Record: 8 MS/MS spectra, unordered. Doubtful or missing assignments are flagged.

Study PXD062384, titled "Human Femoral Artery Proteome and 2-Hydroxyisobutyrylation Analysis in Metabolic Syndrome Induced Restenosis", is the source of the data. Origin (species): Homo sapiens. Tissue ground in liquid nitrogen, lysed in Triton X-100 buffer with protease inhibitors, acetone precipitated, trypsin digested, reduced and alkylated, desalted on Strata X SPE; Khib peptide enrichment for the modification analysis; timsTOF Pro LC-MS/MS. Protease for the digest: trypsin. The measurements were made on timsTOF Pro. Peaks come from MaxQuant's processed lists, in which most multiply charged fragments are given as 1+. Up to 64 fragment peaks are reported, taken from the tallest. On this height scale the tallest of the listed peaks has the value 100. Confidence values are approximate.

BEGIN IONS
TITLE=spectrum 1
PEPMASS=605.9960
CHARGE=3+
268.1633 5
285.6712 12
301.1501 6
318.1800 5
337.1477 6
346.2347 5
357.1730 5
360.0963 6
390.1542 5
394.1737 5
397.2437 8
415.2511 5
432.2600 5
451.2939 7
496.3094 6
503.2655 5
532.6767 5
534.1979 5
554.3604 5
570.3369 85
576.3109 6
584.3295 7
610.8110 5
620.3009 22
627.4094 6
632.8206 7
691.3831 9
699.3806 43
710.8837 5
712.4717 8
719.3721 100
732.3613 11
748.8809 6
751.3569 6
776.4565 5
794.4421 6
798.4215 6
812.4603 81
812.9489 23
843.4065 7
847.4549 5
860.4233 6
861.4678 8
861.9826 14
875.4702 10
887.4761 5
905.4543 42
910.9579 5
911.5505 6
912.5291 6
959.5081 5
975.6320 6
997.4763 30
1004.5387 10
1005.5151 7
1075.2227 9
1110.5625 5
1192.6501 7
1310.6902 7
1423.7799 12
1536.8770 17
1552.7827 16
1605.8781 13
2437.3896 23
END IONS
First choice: [Delta:H(2)C(2)]-HLEVDVWVIEPQGLR
ID confidence: 35%
Other contenders: something unlisted, probability 65%
Ions assigned: [(285.6712, "y(5)++"), (570.3369, "y(5)+"), (620.3009, "b(5)+"), (691.3831, "a(6)+"), (699.3806, "y(6)+"), (719.3721, "b(6)+"), (794.4421, "y(7)-H2O+"), (812.4603, "y(7)+"), (905.4543, "b(7)+")]

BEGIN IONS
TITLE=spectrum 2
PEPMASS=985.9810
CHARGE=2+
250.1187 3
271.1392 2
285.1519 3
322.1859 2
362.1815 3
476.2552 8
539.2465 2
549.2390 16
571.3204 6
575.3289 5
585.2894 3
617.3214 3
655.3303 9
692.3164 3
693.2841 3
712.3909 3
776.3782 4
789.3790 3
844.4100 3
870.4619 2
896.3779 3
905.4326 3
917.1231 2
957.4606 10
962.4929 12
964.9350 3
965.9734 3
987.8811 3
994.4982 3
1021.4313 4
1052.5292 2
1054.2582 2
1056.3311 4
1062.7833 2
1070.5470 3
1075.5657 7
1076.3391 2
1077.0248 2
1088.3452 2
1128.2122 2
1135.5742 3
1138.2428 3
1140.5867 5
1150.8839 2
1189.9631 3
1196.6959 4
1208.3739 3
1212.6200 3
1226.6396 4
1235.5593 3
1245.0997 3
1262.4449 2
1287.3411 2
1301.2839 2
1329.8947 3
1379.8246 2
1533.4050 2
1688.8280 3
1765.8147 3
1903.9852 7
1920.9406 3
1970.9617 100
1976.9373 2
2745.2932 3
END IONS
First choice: VANYFDWISYHVGRPF
ID confidence: 90%
Share of listed intensity explained: 44%; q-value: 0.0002
Ions assigned: [(285.1519, "b(3)+"), (476.2552, "y(4)+"), (575.3289, "y(5)+"), (692.3164, "b(6)-H2O+"), (693.2841, "b(6)-NH3+"), (712.3909, "y(6)+"), (896.3779, "b(7)+"), (962.4929, "y(8)+"), (1075.5657, "y(9)+"), (1970.9617, "precursor+")]

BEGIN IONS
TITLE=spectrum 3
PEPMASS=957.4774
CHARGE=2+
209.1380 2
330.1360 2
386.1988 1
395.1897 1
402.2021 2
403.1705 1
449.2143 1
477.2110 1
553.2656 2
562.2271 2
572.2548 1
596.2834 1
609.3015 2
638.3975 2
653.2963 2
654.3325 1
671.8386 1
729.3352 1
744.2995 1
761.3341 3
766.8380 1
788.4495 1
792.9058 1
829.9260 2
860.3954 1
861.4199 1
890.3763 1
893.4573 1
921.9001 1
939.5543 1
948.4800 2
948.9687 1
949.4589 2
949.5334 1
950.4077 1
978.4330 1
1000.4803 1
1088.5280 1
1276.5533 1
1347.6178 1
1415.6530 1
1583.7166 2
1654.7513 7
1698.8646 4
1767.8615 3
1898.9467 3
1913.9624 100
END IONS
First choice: NTNFFHESGLEAHVALK
ID confidence: 99%
Share of listed intensity explained: 20%; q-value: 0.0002
Ions assigned: [(330.1360, "b(3)+"), (449.2143, "a(4)+"), (477.2110, "b(4)+"), (638.3975, "y(6)+"), (744.2995, "b(6)-NH3+"), (761.3341, "b(6)+"), (792.9058, "y(14)++"), (890.3763, "b(7)+"), (948.4800, "precursor-H2O++"), (948.9687, "precursor-NH3++"), (1276.5533, "b(11)+"), (1347.6178, "b(12)+"), (1583.7166, "b(14)+"), (1654.7513, "b(15)+"), (1698.8646, "y(15)+"), (1767.8615, "b(16)+")]

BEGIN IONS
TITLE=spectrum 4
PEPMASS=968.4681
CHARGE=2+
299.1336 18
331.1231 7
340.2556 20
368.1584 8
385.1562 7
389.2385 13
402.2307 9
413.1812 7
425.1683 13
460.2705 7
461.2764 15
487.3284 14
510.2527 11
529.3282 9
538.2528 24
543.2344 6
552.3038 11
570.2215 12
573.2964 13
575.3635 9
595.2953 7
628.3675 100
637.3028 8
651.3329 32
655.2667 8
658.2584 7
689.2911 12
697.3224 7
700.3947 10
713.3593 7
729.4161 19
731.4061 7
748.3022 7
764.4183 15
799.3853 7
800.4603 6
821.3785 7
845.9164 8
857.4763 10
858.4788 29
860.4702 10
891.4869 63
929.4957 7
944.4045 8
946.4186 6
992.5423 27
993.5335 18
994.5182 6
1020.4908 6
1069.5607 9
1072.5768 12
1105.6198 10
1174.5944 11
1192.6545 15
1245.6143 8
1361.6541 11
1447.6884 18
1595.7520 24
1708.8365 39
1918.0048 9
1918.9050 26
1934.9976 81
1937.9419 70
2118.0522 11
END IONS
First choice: YYGGESSSITPLEELYK
ID confidence: 90%
Share of listed intensity explained: 14%; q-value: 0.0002
Ions assigned: [(552.3038, "y(4)+"), (570.2215, "b(5)+"), (891.4869, "y(7)+"), (944.4045, "b(9)+"), (992.5423, "y(8)+"), (1105.6198, "y(9)+"), (1192.6545, "y(10)+")]

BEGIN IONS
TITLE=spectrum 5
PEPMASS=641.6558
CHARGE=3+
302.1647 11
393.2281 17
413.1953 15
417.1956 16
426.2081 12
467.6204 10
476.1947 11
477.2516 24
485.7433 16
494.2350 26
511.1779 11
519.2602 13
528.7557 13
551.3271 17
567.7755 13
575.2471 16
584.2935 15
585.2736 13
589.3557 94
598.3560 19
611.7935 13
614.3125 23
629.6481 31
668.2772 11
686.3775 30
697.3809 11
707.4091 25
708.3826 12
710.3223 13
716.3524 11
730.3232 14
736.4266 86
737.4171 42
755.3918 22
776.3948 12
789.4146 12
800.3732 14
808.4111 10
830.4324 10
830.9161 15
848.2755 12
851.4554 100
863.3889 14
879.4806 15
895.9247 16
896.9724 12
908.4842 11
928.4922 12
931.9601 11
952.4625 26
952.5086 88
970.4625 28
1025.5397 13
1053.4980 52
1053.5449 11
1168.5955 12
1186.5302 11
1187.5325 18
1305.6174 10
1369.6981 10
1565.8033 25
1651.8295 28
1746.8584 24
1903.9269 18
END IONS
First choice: LNEHFLN[Deamidated]TTDFLDTIK selected as M+1
ID confidence: 70%
Other contenders: something unlisted, probability 30%
Ions assigned: [(426.2081, "b(7)-H2O++"), (485.7433, "b(8)++"), (494.2350, "b(4)+"), (589.3557, "y(5)+"), (736.4266, "y(6)+"), (851.4554, "y(7)+"), (895.9247, "y(15)-H2O++"), (952.4625, "b(8)-H2O+"), (952.5086, "y(8)+"), (970.4625, "b(8)+"), (1053.4980, "b(9)-H2O+"), (1053.5449, "y(9)+"), (1168.5955, "y(10)+"), (1186.5302, "b(10)+"), (1187.5325, "b(10)+ iso1"), (1565.8033, "y(13)+")]

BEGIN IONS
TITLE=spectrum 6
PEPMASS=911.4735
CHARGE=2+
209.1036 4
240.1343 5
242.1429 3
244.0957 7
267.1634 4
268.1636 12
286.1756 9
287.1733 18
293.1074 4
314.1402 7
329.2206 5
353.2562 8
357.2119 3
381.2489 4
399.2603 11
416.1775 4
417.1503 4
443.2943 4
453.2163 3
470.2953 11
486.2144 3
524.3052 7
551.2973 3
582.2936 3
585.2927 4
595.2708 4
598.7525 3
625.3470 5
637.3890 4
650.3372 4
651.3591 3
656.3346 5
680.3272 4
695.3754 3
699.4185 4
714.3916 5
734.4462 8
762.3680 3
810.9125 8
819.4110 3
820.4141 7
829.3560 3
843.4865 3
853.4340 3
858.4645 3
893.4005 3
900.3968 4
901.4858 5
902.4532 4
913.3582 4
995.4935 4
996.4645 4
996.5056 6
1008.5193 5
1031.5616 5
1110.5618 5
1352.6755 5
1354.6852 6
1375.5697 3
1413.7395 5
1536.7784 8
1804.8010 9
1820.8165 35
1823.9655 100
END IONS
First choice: AITIAN[Deamidated]QTNC[Carbamidomethyl]PLYITK
ID confidence: 45%
Other contenders: AITIANQTN[Deamidated]C[Carbamidomethyl]PLYITK, probability 20%; AITIANQ[Deamidated]TNC[Carbamidomethyl]PLYITK, probability 15%; something unlisted, probability 20%
Ions assigned (first sequence): [(268.1636, "b(3)-H2O+"), (286.1756, "b(3)+"), (381.2489, "b(4)-H2O+"), (399.2603, "b(4)+"), (416.1775, "int AN[Deamidated]QT"), (470.2953, "b(5)+"), (524.3052, "y(4)+"), (637.3890, "y(5)+"), (695.3754, "b(7)-H2O+"), (734.4462, "y(6)+"), (810.9125, "y(14)-NH3++"), (819.4110, "y(14)++"), (902.4532, "precursor-H2O++"), (1008.5193, "y(8)+"), (1352.6755, "y(11)+"), (1536.7784, "y(13)+")]

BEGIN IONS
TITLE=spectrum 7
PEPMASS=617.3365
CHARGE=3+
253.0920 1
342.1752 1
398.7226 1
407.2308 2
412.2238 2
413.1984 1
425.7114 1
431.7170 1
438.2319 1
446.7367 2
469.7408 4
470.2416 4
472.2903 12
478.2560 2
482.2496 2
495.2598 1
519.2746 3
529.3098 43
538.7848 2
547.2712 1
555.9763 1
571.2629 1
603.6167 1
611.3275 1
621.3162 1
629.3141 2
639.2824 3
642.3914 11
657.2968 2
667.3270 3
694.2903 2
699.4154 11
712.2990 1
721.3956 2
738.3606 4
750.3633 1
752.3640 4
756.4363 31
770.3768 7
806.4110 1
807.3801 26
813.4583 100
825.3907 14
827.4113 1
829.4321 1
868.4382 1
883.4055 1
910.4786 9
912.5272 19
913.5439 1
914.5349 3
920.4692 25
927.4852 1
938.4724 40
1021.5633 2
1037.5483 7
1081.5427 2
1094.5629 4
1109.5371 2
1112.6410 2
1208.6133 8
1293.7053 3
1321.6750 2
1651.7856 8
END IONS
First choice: APHN[Deamidated]GFLSLVGGGLGPVTR
ID confidence: 90%
Share of listed intensity explained: 83%; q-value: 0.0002
Ions assigned: [(253.0920, "int HN[Deamidated]"), (398.7226, "y(9)-NH3++"), (407.2308, "y(9)++"), (413.1984, "b(8)++"), (469.7408, "b(9)++"), (472.2903, "y(4)+"), (519.2746, "b(10)++"), (529.3098, "y(5)+"), (538.7848, "b(11)-H2O++"), (611.3275, "precursor-H2O+++"), (642.3914, "y(6)+"), (699.4154, "y(7)+"), (738.3606, "b(7)+"), (756.4363, "y(8)+"), (807.3801, "b(8)-H2O+"), (813.4583, "y(9)+"), (825.3907, "b(8)+"), (829.4321, "b(18)-H2O++"), (910.4786, "a(9)+"), (912.5272, "y(10)+"), (920.4692, "b(9)-H2O+"), (938.4724, "b(9)+"), (1037.5483, "b(10)+"), (1094.5629, "b(11)+"), (1112.6410, "y(12)+"), (1208.6133, "b(13)+")]

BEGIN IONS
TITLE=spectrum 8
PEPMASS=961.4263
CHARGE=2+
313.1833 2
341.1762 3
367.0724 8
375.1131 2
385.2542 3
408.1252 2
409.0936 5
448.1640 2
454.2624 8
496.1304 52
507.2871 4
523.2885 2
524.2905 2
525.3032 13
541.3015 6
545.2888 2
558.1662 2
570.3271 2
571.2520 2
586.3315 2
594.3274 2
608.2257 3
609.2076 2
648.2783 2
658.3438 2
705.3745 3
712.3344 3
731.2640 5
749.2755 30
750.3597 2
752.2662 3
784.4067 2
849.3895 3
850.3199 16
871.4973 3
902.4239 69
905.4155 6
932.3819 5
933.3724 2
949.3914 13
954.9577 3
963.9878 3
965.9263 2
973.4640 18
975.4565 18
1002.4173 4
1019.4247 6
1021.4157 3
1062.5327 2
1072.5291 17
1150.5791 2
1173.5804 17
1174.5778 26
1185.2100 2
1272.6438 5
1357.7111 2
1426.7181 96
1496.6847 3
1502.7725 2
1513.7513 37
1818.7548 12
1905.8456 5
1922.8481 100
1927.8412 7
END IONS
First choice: C[Cysteinyl]WSPGVTVAPEMC[Carbamidomethyl]PIR
ID confidence: 85%
Other contenders: something unlisted, probability 15%
Share of listed intensity explained: 58%; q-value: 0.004
Ions assigned: [(385.2542, "y(3)+"), (409.0936, "b(2)+"), (496.1304, "b(3)+"), (525.3032, "int PGVTVA"), (545.2888, "y(4)+"), (731.2640, "b(6)-H2O+"), (749.2755, "b(6)+"), (850.3199, "b(7)+"), (902.4239, "y(7)+"), (949.3914, "b(8)+"), (973.4640, "y(8)+"), (1002.4173, "b(9)-H2O+"), (1072.5291, "y(9)+"), (1173.5804, "y(10)+"), (1272.6438, "y(11)+"), (1426.7181, "y(13)+"), (1513.7513, "y(14)+")]